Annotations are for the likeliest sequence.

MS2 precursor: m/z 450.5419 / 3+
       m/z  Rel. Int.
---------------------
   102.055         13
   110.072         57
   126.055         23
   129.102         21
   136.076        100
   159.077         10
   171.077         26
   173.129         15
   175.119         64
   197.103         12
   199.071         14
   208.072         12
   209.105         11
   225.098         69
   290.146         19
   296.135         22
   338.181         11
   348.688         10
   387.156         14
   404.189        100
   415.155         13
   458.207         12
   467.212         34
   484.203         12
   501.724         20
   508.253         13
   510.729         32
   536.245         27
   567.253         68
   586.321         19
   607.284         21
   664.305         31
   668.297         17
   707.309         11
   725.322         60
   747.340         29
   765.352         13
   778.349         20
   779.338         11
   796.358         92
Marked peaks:
y1 175.119
y2 290.146
y3 404.189
y4 567.253
y5 668.297
y6 725.322
y7 796.358
y8^2+ 467.212
y9^2+ 510.729
y6-18 707.309
y7-18 778.349
y7-17 779.338
y8-18^2+ 458.207
y9-18^2+ 501.724
b2-18 199.071
b5-18 536.245
b6-18 607.284
b7-18 664.305
b8-18 765.352
a1 102.055
internal GT 159.077
internal SH-28 197.103
internal HA 209.105
internal SH 225.098
internal SHA 296.135
internal LSH 338.181
immonium H 110.072
immonium Y 136.076
First choice: ESLSHAGTYNDR [0.99]
Modifications: none; Error: +2.3 ppm; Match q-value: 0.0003; Source protein: CTP synthase (pyrG, D8DWZ2); Residues: 312-323; Organism: Segatella baroniae; Stretches of unproven order: E1-L3

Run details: Source organism: Segatella baroniae B14. The digest was prepared with trypsin. Recorded with HCD fragmentation (instrument: Q Exactive HF).